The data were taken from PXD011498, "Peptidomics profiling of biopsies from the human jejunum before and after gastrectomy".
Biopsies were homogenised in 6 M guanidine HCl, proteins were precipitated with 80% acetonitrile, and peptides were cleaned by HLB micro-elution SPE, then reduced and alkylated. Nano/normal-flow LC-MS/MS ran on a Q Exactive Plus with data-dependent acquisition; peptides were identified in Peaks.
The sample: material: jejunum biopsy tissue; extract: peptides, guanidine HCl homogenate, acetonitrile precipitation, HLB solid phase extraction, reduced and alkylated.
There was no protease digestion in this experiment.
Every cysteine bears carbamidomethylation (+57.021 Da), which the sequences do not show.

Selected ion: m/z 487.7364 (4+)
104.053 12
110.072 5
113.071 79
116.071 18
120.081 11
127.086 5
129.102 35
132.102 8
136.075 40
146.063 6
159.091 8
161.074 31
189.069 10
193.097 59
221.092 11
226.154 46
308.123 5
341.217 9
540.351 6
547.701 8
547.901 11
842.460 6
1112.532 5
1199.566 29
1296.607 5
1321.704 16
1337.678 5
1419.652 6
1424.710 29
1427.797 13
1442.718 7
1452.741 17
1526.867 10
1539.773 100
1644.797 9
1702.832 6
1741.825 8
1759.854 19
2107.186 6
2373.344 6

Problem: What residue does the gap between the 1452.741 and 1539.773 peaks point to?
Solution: A difference of 87.032 is observed; it matches serine (S), residue mass 87.032.

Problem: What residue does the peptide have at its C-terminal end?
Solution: It is proline (P).

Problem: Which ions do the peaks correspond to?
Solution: 116.071 is y1 +P | 341.217 is y3 +PK | 540.351 is y5 +AK | 1321.704 is y10 | 1452.741 is y11 +M | 1539.773 is y12 +S | 1702.832 is y13 +Y | 1759.854 is y14 +G | 189.069 is b2 +GM | 226.154 is y2-H2O | 161.074 is a2 | 193.097 is internal GY-CO | 221.092 is internal GY | 308.123 is internal GYS | 104.053 is imm(M) | 120.081 is imm(F) | 136.075 is imm(Y) | 159.091 is imm(W)

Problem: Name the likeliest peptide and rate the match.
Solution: {"GMGYSMYREFWAKPKP": 0.99}